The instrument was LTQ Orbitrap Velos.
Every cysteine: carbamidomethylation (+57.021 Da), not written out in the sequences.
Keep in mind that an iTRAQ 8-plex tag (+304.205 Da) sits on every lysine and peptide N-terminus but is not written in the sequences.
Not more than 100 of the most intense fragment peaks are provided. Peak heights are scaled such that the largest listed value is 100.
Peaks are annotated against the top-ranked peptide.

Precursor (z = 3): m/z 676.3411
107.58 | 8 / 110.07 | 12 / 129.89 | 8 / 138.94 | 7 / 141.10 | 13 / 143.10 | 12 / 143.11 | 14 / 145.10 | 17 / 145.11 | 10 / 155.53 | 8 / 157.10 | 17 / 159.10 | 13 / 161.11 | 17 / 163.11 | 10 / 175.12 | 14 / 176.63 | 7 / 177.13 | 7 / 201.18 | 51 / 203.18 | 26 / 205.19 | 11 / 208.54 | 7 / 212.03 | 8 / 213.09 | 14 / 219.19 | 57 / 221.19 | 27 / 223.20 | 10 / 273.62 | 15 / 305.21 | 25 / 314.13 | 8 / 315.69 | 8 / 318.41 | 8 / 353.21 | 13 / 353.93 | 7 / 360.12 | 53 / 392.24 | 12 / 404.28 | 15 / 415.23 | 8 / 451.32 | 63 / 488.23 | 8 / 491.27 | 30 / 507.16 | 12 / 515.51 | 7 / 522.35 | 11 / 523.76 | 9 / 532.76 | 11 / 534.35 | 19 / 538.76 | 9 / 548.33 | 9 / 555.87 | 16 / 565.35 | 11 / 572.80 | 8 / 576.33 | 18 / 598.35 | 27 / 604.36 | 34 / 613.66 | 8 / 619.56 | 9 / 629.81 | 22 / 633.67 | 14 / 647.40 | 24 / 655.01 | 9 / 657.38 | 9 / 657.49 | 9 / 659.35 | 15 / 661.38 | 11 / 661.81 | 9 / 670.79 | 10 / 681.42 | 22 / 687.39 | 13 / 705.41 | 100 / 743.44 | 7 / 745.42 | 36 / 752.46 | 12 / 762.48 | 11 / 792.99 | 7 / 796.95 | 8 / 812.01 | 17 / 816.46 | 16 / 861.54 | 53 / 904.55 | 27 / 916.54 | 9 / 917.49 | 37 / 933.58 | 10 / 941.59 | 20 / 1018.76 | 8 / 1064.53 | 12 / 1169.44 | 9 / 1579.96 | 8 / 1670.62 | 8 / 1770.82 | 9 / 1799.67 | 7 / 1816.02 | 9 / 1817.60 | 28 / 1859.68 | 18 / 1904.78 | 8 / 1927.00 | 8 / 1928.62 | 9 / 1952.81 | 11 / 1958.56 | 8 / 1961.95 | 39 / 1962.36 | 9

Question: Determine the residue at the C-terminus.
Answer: It is lysine (K).

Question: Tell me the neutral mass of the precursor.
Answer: Applying (m/z − 1.00728) × 3 yields 2026.001 Da.

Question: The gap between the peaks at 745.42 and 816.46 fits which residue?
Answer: The residue matching the gap of 71.04 is alanine (A), residue mass 71.04.

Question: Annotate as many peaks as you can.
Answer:
y1 +K 451.32
y2 +M(+15.99) 598.35
y3 +F 745.42
y4 +A 816.46
y8^2 661.81
b2 +GE 491.27
b3 +I 604.36
b4 +T 705.41
b6 +PD 917.49
y2-CH4SO 534.35
y3-CH4SO 681.42
y4-CH4SO 752.46
y8-CH4SO^2 629.81
b4-H2O 687.39
prec-CH4SO^3 655.01
internal TPD 314.13
internal PDM(+15.99) 360.12
internal PDM(+15.99)M(+15.99) 507.16
tag ion 305.21

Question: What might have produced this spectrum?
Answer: {"GEITPDM(+15.99)M(+15.99)AFM(+15.99)K": "very high"}

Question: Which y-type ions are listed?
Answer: y1, y2, y3, y4 and y8.

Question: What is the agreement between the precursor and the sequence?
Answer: That is an error of -1.0 ppm, since the calculated m/z is 676.3418.

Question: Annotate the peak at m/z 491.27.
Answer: m/z 491.27 = b2; the first 2 residues (GE), charge 1+.

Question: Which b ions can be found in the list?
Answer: b2, b3, b4 and b6.